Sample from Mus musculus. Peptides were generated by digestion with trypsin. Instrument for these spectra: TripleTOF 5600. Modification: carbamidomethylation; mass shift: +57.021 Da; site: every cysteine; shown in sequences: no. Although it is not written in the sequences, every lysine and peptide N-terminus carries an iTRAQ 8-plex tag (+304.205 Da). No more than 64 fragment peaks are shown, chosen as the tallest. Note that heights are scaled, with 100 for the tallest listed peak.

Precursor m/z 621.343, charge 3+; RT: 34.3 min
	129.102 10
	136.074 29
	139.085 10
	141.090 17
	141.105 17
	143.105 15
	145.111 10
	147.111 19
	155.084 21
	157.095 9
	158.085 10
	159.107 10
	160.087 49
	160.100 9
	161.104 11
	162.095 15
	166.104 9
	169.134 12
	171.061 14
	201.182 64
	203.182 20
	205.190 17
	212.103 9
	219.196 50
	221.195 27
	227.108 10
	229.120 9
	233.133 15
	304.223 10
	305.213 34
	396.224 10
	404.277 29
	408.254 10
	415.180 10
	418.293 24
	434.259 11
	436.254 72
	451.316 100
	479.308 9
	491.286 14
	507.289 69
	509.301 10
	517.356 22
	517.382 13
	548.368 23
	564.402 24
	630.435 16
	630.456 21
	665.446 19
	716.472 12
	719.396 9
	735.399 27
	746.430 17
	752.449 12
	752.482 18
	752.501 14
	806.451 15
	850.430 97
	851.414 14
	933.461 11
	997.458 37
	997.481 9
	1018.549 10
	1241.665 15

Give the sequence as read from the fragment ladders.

Taking the precursor at m/z 621.343 with its charge of 3+, we get a neutral mass of 1861.007 Da.

We read the y series from the C-terminus, starting from water plus a proton (19.018):
y1 451.316: +432.298 = K(+304.21)
y2 564.402: +113.086 = L/I
y3 665.446: +101.044 = T
y4 752.482: +87.036 = S
Step from the final y ion to the whole peptide (MH+): 1109.53 = an unassigned stretch

The b-ion series, read from the N-terminus, with a start of 1.007 (one proton):
b1 436.254: +435.247 = M with the terminal +304.21
b2 507.289: +71.035 = A
b4 735.399: +228.110 = a mass that would fit D + L/I, or E + V, or M + P
b5 850.430: +115.031 = D
b6 997.458: +147.028 = M(+15.99)

Across the two ladders, b 997.458 to the complement of y 752.482: 113.08 = L/I

That gives MA{228.110}DM(ox)LSTLK; these steps do not settle the rest. L = Leu or Ile.

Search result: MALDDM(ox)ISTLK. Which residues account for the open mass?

The gap of 228.110 is LD, calculated 228.111.
The whole peptide comes to 1861.015 Da, against 1861.007 measured.

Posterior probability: 99%
Explained peaks: 451.316 -> y(1), 850.430 -> b(5), 436.254 -> b(1), 507.289 -> b(2), 997.458 -> b(6), 305.213 -> intact tag, 735.399 -> b(4), 564.402 -> y(2), 665.446 -> y(3), 752.482 -> y(4), 933.461 -> b(6)-64, 408.254 -> a(1), 415.180 -> internal ALDD